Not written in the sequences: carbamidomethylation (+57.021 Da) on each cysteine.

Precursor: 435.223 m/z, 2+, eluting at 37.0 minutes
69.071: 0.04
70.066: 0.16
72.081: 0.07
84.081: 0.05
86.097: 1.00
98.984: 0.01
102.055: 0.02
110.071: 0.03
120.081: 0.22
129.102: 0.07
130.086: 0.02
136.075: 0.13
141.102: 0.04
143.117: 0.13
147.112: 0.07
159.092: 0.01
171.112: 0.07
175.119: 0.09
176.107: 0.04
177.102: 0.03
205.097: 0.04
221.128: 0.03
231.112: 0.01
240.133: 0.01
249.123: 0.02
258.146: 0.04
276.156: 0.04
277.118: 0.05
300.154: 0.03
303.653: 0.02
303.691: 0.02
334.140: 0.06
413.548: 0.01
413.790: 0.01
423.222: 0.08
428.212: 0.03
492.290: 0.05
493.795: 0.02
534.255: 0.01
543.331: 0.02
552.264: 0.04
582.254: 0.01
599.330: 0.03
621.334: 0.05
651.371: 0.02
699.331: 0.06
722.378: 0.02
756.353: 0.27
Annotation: 147.112 [y1 +K], 276.156 [y2 +E], 423.222 [y3 +F], 552.264 [y4 +E], 699.331 [y5 +F], 756.353 [y6 +G], 171.112 [b2 +IG], 129.102 [y1-H2O], 130.086 [y1-NH3], 258.146 [y2-H2O], 534.255 [y4-H2O], 143.117 [a2], 177.102 [internal GF-CO], 205.097 [internal GF], 249.123 [internal FE-CO], 277.118 [internal FE], 334.140 [internal GFE], 84.081 [K-NH3 immonium], 86.097 [L/I immonium], 102.055 [E immonium], 120.081 [F immonium]
Suggested sequence: IGFEFEK (confident, 99%)
Monoisotopic mass: 868.4331 Da
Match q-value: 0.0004
Residues whose order the peaks leave open: none

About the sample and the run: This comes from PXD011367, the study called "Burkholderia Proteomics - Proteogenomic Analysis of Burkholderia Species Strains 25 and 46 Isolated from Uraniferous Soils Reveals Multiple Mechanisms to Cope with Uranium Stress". Sample from Burkholderia sp. H5.7(2011). Sample details: strain: SRS-46; genome: SAMN08567954; material: cells; treatment: uranyl nitrate; dose: 1000 µM uranium; time: 1 day; medium: 4 M medium with 0.04% yeast extract. The peptides result from digestion with trypsin. Source instrument: Q Exactive.